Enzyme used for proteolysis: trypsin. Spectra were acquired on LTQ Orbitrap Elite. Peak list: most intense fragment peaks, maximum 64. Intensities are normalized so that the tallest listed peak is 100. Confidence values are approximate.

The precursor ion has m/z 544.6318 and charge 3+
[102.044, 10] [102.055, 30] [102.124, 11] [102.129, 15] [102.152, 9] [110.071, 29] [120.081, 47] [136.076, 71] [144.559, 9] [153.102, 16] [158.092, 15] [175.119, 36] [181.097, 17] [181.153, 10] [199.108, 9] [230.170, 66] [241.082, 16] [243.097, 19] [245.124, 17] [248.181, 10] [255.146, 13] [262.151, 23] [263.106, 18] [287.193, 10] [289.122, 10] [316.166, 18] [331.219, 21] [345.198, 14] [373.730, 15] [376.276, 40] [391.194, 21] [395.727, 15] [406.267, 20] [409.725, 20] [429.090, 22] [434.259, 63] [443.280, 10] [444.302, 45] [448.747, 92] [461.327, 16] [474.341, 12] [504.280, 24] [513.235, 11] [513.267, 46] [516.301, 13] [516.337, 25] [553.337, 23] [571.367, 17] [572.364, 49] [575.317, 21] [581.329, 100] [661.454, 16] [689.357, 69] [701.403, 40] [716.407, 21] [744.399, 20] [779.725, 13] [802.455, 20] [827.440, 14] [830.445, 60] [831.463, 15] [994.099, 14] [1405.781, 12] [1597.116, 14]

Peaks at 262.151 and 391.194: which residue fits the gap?
A difference of 129.043 is observed; it matches glutamate (E), residue mass 129.043.

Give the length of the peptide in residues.
Residue count: 12.

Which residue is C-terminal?
Arginine (R).

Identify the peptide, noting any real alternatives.
(+229.16)-TLQEEINALESR, 99%

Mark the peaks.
[(175.12, "y_1"), (262.15, "y_2"), (391.19, "y_3"), (504.28, "y_4"), (575.32, "y_5"), (689.36, "y_6"), (331.22, "b_1"), (444.30, "b_2"), (572.36, "b_3"), (701.40, "b_4"), (830.45, "b_5"), (158.09, "y_1-NH3"), (245.12, "y_2-NH3"), (802.46, "a_5"), (102.06, "imm E"), (230.17, "intact tag")]

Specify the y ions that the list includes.
y1, y2, y3, y4, y5 and y6.